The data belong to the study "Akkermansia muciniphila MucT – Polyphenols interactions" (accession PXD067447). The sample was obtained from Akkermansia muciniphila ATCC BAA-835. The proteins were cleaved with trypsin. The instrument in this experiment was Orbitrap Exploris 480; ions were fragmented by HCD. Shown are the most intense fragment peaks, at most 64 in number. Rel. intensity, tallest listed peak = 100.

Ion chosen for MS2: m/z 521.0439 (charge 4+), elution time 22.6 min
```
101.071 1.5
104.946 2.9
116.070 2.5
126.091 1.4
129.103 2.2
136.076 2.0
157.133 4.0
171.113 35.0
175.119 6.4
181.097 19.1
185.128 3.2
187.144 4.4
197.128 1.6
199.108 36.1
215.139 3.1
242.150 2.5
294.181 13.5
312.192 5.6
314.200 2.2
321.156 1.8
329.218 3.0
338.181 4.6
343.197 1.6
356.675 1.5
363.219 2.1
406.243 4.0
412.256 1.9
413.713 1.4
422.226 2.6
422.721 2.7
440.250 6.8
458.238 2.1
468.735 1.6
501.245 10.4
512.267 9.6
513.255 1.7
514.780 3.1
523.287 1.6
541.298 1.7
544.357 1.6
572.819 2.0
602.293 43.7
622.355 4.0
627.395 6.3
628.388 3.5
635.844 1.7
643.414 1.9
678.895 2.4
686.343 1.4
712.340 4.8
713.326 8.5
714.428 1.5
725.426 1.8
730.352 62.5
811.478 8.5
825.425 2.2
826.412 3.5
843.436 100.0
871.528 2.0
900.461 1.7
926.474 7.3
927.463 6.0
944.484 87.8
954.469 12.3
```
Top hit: LALVHDHIEIEPSPIRNK
Confidence: 90%
PTMs: none
Elemental formula: C93H153N27O27
Calculated monoisotopic mass: 2080.1429 Da
Mass error: +1.7 ppm
Share of listed intensity explained: 6%
Protein: DNA-directed RNA polymerase subunit beta (rpoB, B2UQY2)
Observed mass: 2080.146 Da
Identified fragments: 811.478: y7, 627.395: y5, 406.243: y7(2+), 157.133: a2, 185.128: b2, 514.780: b9(2+), 129.103: y1-18, 314.200: y5(2+), 635.844: b11(2+), 714.428: y6